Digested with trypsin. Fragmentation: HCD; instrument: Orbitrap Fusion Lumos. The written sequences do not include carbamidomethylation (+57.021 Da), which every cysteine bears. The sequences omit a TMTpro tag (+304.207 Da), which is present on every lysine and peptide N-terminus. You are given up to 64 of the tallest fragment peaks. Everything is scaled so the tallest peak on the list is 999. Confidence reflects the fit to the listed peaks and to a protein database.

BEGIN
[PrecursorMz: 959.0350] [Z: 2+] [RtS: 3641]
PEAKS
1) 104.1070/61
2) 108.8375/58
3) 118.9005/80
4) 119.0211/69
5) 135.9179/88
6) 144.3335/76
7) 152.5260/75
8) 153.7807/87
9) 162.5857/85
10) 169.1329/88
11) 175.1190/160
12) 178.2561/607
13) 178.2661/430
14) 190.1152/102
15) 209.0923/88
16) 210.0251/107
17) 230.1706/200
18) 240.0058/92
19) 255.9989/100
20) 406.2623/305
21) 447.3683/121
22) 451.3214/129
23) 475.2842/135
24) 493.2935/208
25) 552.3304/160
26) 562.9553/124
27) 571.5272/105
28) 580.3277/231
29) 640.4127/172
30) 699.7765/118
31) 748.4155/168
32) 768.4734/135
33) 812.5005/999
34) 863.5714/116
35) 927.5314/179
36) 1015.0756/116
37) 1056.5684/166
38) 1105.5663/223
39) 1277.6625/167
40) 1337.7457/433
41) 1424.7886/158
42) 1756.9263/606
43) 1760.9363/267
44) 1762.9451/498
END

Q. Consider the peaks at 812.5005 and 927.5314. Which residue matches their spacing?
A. Measured gap 115.0309 versus residue mass 115.0269: a match to aspartate (D).

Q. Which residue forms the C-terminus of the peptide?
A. That is arginine (R).

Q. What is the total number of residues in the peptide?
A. Number of residues: 16.

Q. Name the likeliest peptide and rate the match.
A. TSSPALEDATPVLGVR
Est. probability: 99%

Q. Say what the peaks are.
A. y1 175.1190; b1 406.2623; b2-H2O 475.2842; b2 493.2935; a3 552.3304; b3 580.3277; y6 640.4127; b5 748.4155; y8 812.5005; y9 927.5314; y10 1056.5684; b8 1105.5663; b10 1277.6625; y13 1337.7457; y14 1424.7886

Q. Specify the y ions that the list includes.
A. y1, y6, y8, y9, y10, y13 and y14.

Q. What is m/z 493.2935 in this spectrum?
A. Ion b2 is the peak at m/z 493.2935: the first 2 residues (TS), charge 1+.